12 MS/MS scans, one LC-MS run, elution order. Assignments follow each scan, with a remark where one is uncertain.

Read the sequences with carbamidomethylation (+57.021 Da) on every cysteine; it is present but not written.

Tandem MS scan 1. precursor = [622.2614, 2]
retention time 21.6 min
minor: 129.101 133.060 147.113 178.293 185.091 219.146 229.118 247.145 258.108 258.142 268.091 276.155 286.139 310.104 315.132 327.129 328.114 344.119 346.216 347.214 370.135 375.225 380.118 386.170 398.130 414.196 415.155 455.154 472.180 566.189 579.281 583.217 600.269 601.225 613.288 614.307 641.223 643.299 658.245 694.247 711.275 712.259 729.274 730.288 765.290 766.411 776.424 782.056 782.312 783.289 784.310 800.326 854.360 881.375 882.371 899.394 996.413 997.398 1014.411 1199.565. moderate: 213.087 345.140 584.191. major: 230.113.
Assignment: GGDNAGEGAAVDPN - 99%
Ion assignments:
| m/z | ion |
|---|---|
| 133.060 | y1 |
| 230.113 | y2 |
| 345.140 | y3 |
| 643.299 | y7 |
| 344.119 | b4 |
| 415.155 | b5 |
| 472.180 | b6 |
| 601.225 | b7 |
| 658.245 | b8 |
| 729.274 | b9 |
| 800.326 | b10 |
| 899.394 | b11 |
| 1014.411 | b12 |
| 213.087 | y2-NH3 |
| 327.129 | y3-H2O |
| 328.114 | y3-NH3 |
| 398.130 | b5-NH3 |
| 455.154 | b6-NH3 |
| 583.217 | b7-H2O |
| 584.191 | b7-NH3 |
| 641.223 | b8-NH3 |
| 711.275 | b9-H2O |
| 712.259 | b9-NH3 |
| 782.312 | b10-H2O |
| 783.289 | b10-NH3 |
| 881.375 | b11-H2O |
| 882.371 | b11-NH3 |
| 996.413 | b12-H2O |
| 997.398 | b12-NH3 |
| 258.108 | internal-AGE |
| 286.139 | internal-AVD |
| 315.132 | internal-AGEG |

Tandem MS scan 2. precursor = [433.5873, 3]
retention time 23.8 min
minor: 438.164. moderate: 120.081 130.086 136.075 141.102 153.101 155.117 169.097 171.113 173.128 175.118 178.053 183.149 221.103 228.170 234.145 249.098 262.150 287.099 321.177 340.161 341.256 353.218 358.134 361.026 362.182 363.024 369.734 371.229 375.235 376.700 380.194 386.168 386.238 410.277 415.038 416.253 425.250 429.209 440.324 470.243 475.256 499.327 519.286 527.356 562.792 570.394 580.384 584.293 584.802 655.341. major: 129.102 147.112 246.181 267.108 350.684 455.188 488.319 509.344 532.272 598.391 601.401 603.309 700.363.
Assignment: KVLVSAPAGNDVK picked at isotope +1 - 99%
Ion assignments:
| m/z | ion |
|---|---|
| 147.112 | y1 |
| 246.181 | y2 |
| 532.272 | y5 |
| 603.309 | y6 |
| 700.363 | y7 |
| 350.684 | y7^2 |
| 228.170 | b2 |
| 341.256 | b3 |
| 440.324 | b4 |
| 527.356 | b5 |
| 598.391 | b6 |
| 129.102 | y1-H2O |
| 130.086 | y1-NH3 |
| 470.243 | y10-H2O^2 |
| 509.344 | b5-H2O |
| 580.384 | b6-H2O |
| 375.235 | b8-NH3^2 |
| 570.394 | a6 |
| 141.102 | internal-AP-CO |
| 169.097 | internal-AP |
| 287.099 | internal-GND |
| 340.161 | internal-PAGN |
| 358.134 | internal-AGND |
| 371.229 | internal-LVSA |
| 386.168 | internal-GNDV |
| 455.188 | internal-PAGND |

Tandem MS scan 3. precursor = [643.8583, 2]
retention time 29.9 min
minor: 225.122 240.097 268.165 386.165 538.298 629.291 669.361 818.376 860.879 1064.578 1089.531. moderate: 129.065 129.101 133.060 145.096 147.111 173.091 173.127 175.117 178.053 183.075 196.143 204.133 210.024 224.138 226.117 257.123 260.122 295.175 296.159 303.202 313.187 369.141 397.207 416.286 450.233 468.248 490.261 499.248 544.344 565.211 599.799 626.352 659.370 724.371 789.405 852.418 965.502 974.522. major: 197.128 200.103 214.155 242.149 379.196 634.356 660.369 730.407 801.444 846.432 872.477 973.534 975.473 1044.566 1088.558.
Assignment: QIATAAADGAIVGK picked at isotope +1 - 99%
Ion assignments:
| m/z | ion |
|---|---|
| 147.111 | y1 |
| 204.133 | y2 |
| 303.202 | y3 |
| 416.286 | y4 |
| 544.344 | y6 |
| 659.370 | y7 |
| 730.407 | y8 |
| 801.444 | y9 |
| 872.477 | y10 |
| 973.534 | y11 |
| 1044.566 | y12 |
| 242.149 | b2 |
| 313.187 | b3 |
| 129.101 | y1-H2O |
| 224.138 | b2-H2O |
| 225.122 | b2-NH3 |
| 295.175 | b3-H2O |
| 296.159 | b3-NH3 |
| 397.207 | b4-NH3 |
| 468.248 | b5-NH3 |
| 538.298 | b6-H2O |
| 852.418 | b10-H2O |
| 965.502 | b11-H2O |
| 1064.578 | b12-H2O |
| 214.155 | a2 |
| 634.356 | precursor-H2O^2 |
| 129.065 | internal-GA |
| 145.096 | internal-AT-CO |
| 173.091 | internal-AT |
| 660.369 | y7 M+1 |

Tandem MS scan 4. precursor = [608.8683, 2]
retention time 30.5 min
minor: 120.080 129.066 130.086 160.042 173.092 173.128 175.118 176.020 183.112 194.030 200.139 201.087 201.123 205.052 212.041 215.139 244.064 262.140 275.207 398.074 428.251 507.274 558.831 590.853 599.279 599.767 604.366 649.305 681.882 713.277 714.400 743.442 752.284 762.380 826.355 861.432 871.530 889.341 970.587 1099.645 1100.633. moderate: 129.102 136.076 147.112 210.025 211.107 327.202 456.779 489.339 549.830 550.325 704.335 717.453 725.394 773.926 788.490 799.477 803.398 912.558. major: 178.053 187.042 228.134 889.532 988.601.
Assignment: VQVTALDTLKK picked at isotope +1 - 99%
Ion assignments:
| m/z | ion |
|---|---|
| 147.112 | y1 |
| 275.207 | y2 |
| 489.339 | y4 |
| 604.366 | y5 |
| 717.453 | y6 |
| 788.490 | y7 |
| 889.532 | y8 |
| 988.601 | y9 |
| 558.831 | y10^2 |
| 228.134 | b2 |
| 327.202 | b3 |
| 428.251 | b4 |
| 129.102 | y1-H2O |
| 130.086 | y1-NH3 |
| 871.530 | y8-H2O |
| 970.587 | y9-H2O |
| 549.830 | y10-H2O^2 |
| 550.325 | y10-NH3^2 |
| 211.107 | b2-NH3 |
| 200.139 | a2 |
| 173.092 | internal-TA |
| 173.128 | internal-VT-CO |
| 183.112 | internal-VT-H2O |
| 201.123 | internal-VT |
| 215.139 | internal-TL |

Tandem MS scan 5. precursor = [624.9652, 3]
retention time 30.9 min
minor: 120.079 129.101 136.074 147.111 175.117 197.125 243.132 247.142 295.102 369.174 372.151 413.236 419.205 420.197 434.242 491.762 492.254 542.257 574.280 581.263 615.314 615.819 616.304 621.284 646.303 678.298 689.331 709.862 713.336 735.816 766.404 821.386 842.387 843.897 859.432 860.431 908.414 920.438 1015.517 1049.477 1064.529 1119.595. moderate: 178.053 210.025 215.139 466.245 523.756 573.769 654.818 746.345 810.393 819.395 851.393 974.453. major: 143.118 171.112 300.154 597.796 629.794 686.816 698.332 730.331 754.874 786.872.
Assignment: GLELSNPDDENIRPM[Oxidation]R picked at isotope +1 - 99%
Ion assignments:
| m/z | ion |
|---|---|
| 175.117 | y1 |
| 419.205 | y3 |
| 466.245 | y7^2 |
| 523.756 | y8^2 |
| 581.263 | y9^2 |
| 629.794 | y10^2 |
| 686.816 | y11^2 |
| 730.331 | y12^2 |
| 786.872 | y13^2 |
| 851.393 | y14^2 |
| 171.112 | b2 |
| 300.154 | b3 |
| 413.236 | b4 |
| 434.242 | y7-CH4SO^2 |
| 597.796 | y10-CH4SO^2 |
| 621.284 | y10-NH3^2 |
| 654.818 | y11-CH4SO^2 |
| 678.298 | y11-NH3^2 |
| 698.332 | y12-CH4SO^2 |
| 754.874 | y13-CH4SO^2 |
| 819.395 | y14-CH4SO^2 |
| 842.387 | y14-H2O^2 |
| 143.118 | a2 |
| 215.139 | internal-LE-CO |
| 243.132 | internal-LE |

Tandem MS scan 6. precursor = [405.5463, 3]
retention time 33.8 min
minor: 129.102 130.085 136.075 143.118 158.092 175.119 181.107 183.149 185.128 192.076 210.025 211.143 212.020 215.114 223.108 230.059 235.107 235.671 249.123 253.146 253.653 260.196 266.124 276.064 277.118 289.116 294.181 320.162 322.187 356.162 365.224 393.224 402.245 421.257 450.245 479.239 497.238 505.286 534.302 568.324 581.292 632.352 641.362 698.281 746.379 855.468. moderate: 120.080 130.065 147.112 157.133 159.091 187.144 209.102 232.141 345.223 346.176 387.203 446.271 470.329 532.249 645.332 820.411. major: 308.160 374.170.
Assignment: AIAHGMWTLGR picked at isotope +2 - 90%
Ion assignments:
| m/z | ion |
|---|---|
| 175.119 | y1 |
| 232.141 | y2 |
| 345.223 | y3 |
| 446.271 | y4 |
| 632.352 | y5 |
| 820.411 | y7 |
| 479.239 | y8^2 |
| 185.128 | b2 |
| 393.224 | b4 |
| 450.245 | b5 |
| 581.292 | b6 |
| 158.092 | y1-NH3 |
| 215.114 | y2-NH3 |
| 157.133 | a2 |
| 266.124 | internal-AHG |
| 322.187 | internal-IAH |
| 159.091 | imm W |

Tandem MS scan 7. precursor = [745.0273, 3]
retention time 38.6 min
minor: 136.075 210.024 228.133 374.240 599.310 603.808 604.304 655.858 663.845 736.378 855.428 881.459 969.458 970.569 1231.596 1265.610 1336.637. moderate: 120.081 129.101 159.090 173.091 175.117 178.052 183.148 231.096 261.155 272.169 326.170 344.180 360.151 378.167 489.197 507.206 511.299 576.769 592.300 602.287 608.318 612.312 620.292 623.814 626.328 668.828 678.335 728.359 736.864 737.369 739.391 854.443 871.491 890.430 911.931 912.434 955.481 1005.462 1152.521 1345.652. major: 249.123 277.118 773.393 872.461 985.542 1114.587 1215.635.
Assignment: EAPLDASNVAIFN[Deamidated]GETNKADR - 85%; else anything else - 15%
Ion assignments:
| m/z | ion |
|---|---|
| 175.117 | y1 |
| 890.430 | y8 |
| 1005.462 | y9 |
| 1152.521 | y10 |
| 576.769 | y10^2 |
| 1265.610 | y11 |
| 1336.637 | y12 |
| 668.828 | y12^2 |
| 911.931 | y17^2 |
| 678.335 | y19^3 |
| 344.180 | y6-NH3^2 |
| 173.091 | a2 |
| 120.081 | imm F |
| 912.434 | y17^2 M+1 |

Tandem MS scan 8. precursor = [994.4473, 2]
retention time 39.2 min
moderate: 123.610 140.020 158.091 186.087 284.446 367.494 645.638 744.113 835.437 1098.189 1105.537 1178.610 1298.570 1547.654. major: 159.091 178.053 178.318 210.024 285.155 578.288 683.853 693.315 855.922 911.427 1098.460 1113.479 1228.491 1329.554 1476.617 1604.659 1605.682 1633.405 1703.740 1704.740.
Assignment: NAVVGAFTDSDFAN[Deamidated]GTTGSR - 99%
Ion assignments:
| m/z | ion |
|---|---|
| 578.288 | y6 |
| 693.315 | y7 |
| 911.427 | y9 |
| 1113.479 | y11 |
| 1228.491 | y12 |
| 1329.554 | y13 |
| 1476.617 | y14 |
| 1547.654 | y15 |
| 1703.740 | y17 |
| 186.087 | b2 |
| 285.155 | b3 |
| 158.091 | a2 |
| 1704.740 | y17 M+1 |

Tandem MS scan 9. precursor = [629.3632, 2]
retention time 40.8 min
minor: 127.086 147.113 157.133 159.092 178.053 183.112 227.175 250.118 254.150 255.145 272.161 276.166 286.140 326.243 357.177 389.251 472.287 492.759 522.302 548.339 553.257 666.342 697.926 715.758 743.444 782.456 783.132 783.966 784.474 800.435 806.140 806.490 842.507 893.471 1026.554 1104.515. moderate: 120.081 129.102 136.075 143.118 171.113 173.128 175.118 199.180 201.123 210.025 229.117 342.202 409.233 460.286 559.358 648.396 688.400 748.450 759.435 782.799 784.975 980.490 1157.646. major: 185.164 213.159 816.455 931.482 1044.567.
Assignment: VLLDGAEVALTR picked at isotope +1 - 99%
Ion assignments:
| m/z | ion |
|---|---|
| 175.118 | y1 |
| 276.166 | y2 |
| 389.251 | y3 |
| 460.286 | y4 |
| 559.358 | y5 |
| 688.400 | y6 |
| 759.435 | y7 |
| 816.455 | y8 |
| 931.482 | y9 |
| 1044.567 | y10 |
| 1157.646 | y11 |
| 213.159 | b2 |
| 326.243 | b3 |
| 1026.554 | y10-H2O |
| 185.164 | a2 |
| 143.118 | internal-VA-CO |
| 171.113 | internal-VA |
| 199.180 | internal-LL-CO |
| 201.123 | internal-LD-CO |
| 227.175 | internal-LL |
| 229.117 | internal-LD |
| 286.140 | internal-LDG |
| 342.202 | internal-LLD |
| 357.177 | internal-LDGA |

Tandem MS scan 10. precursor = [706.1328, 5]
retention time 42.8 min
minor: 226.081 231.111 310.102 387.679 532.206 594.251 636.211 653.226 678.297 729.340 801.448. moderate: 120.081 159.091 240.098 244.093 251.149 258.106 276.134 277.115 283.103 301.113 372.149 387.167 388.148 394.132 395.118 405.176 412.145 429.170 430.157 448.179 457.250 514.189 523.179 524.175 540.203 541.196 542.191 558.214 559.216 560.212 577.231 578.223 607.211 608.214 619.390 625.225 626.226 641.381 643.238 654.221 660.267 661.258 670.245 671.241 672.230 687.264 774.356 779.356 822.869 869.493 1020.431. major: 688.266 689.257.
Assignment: not identified

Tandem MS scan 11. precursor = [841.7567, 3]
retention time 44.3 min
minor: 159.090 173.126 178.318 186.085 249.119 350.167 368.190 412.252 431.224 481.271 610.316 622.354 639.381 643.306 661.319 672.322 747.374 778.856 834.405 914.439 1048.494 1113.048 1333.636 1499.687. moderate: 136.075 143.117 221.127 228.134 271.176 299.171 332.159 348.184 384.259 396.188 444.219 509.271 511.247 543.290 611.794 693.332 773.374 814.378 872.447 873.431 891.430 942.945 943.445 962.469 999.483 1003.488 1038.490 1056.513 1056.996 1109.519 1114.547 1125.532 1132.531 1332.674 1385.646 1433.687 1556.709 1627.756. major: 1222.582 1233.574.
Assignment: GAGIINLGSIAGSYPYPGSHVYGGSK picked at isotope +1 - 70%; else GAGIIN[Deamidated]LGSIAGSYPYPGSHVYGGSK - 20%
Ion assignments for the first candidate:
| m/z | ion |
|---|---|
| 348.184 | y4 |
| 511.247 | y5 |
| 610.316 | y6 |
| 747.374 | y7 |
| 834.405 | y8 |
| 891.430 | y9 |
| 186.085 | b3 |
| 299.171 | b4 |
| 412.252 | b5 |
| 639.381 | b7 |
| 509.271 | b6-NH3 |
| 622.354 | b7-NH3 |
| 271.176 | a4 |
| 384.259 | a5 |
| 136.075 | imm Y |

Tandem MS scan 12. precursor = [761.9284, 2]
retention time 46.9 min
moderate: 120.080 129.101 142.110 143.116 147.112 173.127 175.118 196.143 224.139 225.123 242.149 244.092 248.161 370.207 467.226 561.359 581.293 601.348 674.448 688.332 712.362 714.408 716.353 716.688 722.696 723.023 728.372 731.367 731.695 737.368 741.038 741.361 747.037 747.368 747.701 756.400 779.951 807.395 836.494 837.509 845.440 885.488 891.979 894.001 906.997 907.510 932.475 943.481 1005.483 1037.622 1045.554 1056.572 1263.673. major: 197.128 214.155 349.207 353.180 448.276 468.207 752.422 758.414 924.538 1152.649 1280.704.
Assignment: QLQDISYLLVTTK picked at isotope +1 - 99%
Ion assignments:
| m/z | ion |
|---|---|
| 147.112 | y1 |
| 248.161 | y2 |
| 349.207 | y3 |
| 448.276 | y4 |
| 561.359 | y5 |
| 674.448 | y6 |
| 837.509 | y7 |
| 924.538 | y8 |
| 1037.622 | y9 |
| 1152.649 | y10 |
| 1280.704 | y11 |
| 242.149 | b2 |
| 370.207 | b3 |
| 129.101 | y1-H2O |
| 907.510 | y8-NH3 |
| 1263.673 | y11-NH3 |
| 224.139 | b2-H2O |
| 225.123 | b2-NH3 |
| 353.180 | b3-NH3 |
| 467.226 | b4-H2O |
| 468.207 | b4-NH3 |
| 581.293 | b5-NH3 |
| 943.481 | b8-H2O |
| 1056.572 | b9-H2O |
| 214.155 | a2 |
| 752.422 | precursor-H2O^2 |
| 244.092 | internal-QD |

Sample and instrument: The sample was digested using trypsin. Precursors were fragmented using HCD; instrument: LTQ Orbitrap Elite.